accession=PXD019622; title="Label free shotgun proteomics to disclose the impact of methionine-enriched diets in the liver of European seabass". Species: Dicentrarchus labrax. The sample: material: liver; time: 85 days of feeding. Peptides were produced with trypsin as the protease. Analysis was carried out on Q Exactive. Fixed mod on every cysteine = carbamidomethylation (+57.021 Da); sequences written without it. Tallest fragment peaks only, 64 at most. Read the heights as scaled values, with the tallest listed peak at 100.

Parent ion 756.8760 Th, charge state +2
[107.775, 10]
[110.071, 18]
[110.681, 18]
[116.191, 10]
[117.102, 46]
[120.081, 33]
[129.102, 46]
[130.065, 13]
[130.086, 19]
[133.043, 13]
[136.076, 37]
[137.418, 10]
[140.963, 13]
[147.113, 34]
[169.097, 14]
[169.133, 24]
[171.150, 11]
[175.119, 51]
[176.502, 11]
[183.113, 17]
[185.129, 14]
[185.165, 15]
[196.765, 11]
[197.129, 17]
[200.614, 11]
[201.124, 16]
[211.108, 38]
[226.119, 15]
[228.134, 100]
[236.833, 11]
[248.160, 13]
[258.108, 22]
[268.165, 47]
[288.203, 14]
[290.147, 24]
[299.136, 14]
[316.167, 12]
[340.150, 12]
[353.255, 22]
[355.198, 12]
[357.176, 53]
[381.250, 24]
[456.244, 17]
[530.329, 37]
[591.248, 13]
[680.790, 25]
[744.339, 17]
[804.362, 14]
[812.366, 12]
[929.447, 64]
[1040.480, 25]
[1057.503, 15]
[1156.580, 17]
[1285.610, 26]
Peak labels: 175.119 = y1 +R | 290.147 = y2 +D | 591.248 = y4 +WD | 929.447 = y8 | 1057.503 = y9 +Q | 1156.580 = y10 +V | 1285.610 = y11 +E | 228.134 = b2 +VQ | 357.176 = b3 +E | 456.244 = b4 +V | 1040.480 = y9-NH3 | 211.108 = b2-NH3 | 340.150 = b3-NH3
Call: VQEVQPAAVWDDR, confident, 99%
Mods: none | Elemental formula: C66H101N19O22 | Monoisotopic mass: 1511.7369 Da | Mass error: +0.4 ppm | Explained intensity: 36% | Backbone bonds with an ion: 7 of 12 | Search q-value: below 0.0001 | Species: Dicentrarchus labrax | Neutral mass: 1511.737 Da